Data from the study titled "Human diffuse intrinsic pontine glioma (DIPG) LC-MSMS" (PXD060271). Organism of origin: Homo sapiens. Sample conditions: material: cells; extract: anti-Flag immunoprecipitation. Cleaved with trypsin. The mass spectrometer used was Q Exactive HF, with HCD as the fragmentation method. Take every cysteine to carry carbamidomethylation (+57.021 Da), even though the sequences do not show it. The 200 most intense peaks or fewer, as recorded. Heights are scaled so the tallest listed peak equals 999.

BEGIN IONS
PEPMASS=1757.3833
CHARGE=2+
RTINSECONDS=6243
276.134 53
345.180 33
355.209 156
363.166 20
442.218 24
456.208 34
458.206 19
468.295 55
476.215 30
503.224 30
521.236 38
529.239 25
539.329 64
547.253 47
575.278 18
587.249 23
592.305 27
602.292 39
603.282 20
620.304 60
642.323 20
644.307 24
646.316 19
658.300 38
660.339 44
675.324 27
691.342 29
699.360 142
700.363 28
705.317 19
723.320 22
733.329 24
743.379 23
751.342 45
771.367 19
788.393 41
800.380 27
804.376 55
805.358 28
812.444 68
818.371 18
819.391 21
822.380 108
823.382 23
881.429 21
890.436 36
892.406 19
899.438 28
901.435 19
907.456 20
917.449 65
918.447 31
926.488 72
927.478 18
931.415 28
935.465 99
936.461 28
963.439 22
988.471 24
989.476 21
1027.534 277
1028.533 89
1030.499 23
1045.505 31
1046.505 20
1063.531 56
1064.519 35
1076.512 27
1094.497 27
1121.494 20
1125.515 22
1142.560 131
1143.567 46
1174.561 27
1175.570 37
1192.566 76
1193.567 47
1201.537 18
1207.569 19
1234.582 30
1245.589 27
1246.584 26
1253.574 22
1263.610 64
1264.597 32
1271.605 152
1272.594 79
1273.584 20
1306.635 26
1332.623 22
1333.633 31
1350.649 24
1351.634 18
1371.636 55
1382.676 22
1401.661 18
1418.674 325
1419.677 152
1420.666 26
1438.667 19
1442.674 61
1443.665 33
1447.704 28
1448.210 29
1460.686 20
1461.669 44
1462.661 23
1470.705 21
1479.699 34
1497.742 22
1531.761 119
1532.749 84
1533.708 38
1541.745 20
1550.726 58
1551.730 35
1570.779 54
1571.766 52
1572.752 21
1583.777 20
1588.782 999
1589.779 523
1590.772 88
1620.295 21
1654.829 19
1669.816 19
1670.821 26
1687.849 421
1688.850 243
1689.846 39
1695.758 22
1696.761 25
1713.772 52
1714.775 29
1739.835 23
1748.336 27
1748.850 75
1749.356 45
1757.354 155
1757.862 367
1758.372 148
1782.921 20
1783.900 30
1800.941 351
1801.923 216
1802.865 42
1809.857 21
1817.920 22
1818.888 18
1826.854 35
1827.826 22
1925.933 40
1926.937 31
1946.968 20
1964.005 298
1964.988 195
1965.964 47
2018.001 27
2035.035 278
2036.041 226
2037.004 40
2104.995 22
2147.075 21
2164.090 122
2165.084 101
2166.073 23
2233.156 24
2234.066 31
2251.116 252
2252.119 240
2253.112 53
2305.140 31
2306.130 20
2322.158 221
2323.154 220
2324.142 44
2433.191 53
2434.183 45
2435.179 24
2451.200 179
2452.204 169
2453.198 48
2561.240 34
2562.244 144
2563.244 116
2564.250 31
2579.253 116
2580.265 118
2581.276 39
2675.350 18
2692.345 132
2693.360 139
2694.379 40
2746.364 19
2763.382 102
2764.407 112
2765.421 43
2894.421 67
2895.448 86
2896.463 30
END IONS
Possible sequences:
1. FQSSAVMALQEASEAYLVGLFEDTNLCAIHAK [very likely, 90%]
Chemical formula: C155H241N39O50S2 | Precursor mass error: +16.1 ppm | Bond coverage: 27 of 31 | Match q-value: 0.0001
Peaks accounted for: 276.134 b2, 345.180 int SSAV, 355.209 y3, 363.166 b3, 468.295 y4, 503.224 b5-H2O, 521.236 b5, 539.329 y5, 592.305 a6, 602.292 b6-H2O, 603.282 b6-NH3, 620.304 b6, 699.360 y6, 700.363 y6 iso1, 733.329 b7-H2O, 751.342 b7, 804.376 b8-H2O, 805.358 b8-NH3, 812.444 y7, 822.380 b8, 823.382 b8 iso1, 917.449 b9-H2O, 918.447 b9-H2O iso1, 926.488 y8, 935.465 b9, 936.461 b9 iso1, 1027.534 y9, 1028.533 y9 iso1, 1045.505 b10-H2O, 1046.505 b10-H2O iso1, 1063.531 b10, 1142.560 y10, 1143.567 y10 iso1, 1174.561 b11-H2O, 1175.570 b11-H2O iso1, 1192.566 b11, 1193.567 b11 iso1, 1245.589 b12-H2O, 1246.584 b12-H2O iso1, 1263.610 b12, 1271.605 y11, 1332.623 b13-H2O, 1333.633 b13-NH3, 1350.649 b13, 1401.661 y12-NH3, 1418.674 y12, 1419.677 y12 iso1, 1447.704 y26²⁺, 1448.210 y26²⁺ iso1, 1461.669 b14-H2O, 1462.661 b14-H2O iso1, 1479.699 b14, 1531.761 y13, 1533.708 b15-NH3, 1550.726 b15, 1551.730 b15 iso1, 1570.779 y14-H2O, 1588.782 y14, 1589.779 y14 iso1, 1590.772 y14 iso2, 1669.816 y15-H2O, 1670.821 y15-NH3, 1687.849 y15, 1688.850 y15 iso1, 1689.846 y15 iso2, 1695.758 b16-H2O, 1696.761 b16-NH3, 1713.772 b16, 1714.775 b16 iso1, 1748.336 p-H2O²⁺, 1748.850 p-NH3²⁺, 1749.356 p-NH3²⁺ iso1, 1757.354 p²⁺, 1757.862 p²⁺ iso1, 1758.372 p²⁺ iso2, 1782.921 y16-H2O, 1783.900 y16-NH3, 1800.941 y16, 1809.857 b17-NH3, 1826.854 b17, 1925.933 b18, 1926.937 b18 iso1, 1946.968 y17-NH3, 1964.005 y17, 2018.001 y18-NH3, 2035.035 y18, 2036.041 y18 iso1, 2147.075 y19-NH3, 2164.090 y19, 2165.084 y19 iso1, 2166.073 y19 iso2, 2234.066 y20-NH3, 2251.116 y20, 2252.119 y20 iso1, 2253.112 y20 iso2, 2305.140 y21-NH3, 2306.130 y21-NH3 iso1, 2322.158 y21, 2323.154 y21 iso1, 2324.142 y21 iso2, 2433.191 y22-H2O, 2434.183 y22-H2O iso1, 2435.179 y22-H2O iso2, 2451.200 y22, 2452.204 y22 iso1, 2453.198 y22 iso2, 2561.240 y23-H2O, 2562.244 y23-NH3, 2563.244 y23-NH3 iso1, 2564.250 y23-NH3 iso2, 2579.253 y23, 2580.265 y23 iso1, 2581.276 y23 iso2, 2692.345 y24, 2693.360 y24 iso1, 2694.379 y24 iso2, 2746.364 y25-NH3, 2763.382 y25, 2764.407 y25 iso1, 2765.421 y25 iso2, 2894.421 y26